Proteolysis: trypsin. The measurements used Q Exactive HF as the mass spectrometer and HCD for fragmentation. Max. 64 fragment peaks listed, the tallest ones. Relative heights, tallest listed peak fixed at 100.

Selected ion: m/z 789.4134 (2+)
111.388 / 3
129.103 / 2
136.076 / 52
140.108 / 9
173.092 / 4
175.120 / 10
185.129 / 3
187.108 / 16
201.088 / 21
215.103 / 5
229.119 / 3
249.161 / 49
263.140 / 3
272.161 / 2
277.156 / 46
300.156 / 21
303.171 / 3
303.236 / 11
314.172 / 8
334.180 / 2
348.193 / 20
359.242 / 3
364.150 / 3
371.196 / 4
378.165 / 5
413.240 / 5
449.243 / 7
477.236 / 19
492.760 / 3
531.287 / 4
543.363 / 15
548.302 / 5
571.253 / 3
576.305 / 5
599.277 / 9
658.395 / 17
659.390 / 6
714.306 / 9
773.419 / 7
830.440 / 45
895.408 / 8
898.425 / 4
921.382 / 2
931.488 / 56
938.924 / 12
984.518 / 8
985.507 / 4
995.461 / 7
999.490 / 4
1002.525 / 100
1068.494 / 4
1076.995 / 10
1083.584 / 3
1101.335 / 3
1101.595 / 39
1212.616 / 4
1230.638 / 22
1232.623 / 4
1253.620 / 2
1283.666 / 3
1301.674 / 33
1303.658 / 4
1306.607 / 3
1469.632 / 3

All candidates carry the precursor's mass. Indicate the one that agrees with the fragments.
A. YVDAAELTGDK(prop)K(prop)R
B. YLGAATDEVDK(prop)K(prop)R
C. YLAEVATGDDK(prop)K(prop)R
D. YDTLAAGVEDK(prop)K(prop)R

C, namely YLAEVATGDDK(prop)K(prop)R. Matched b and y ions: 6 for A, 7 for B, 15 for C and 4 for D.

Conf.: high, 90%
Ions assigned:
y(1) 175.120
y(2) 359.242
y(3) 543.363
y(4) 658.395
y(5) 773.419
y(6) 830.440
y(7) 931.488
y(8) 1002.525
y(9) 1101.595
y(10) 1230.638
y(11) 1301.674
b(2) 277.156
b(3) 348.193
b(4) 477.236
b(5) 576.305
y(8)-H2O 984.518
y(8)-NH3 985.507
y(8)-H2O++ 492.760
y(9)-H2O 1083.584
y(10)-H2O 1212.616
y(11)-H2O 1283.666
a(2) 249.161
a(4) 449.243
internal-AT 173.092
internal-LA 185.129
internal-AE 201.088
internal-EV 229.119
internal-VAT 272.161
internal-DK(prop) 300.156
internal-LAE 314.172
internal-AEVA 371.196
internal-LAEV 413.240
imm. Y 136.076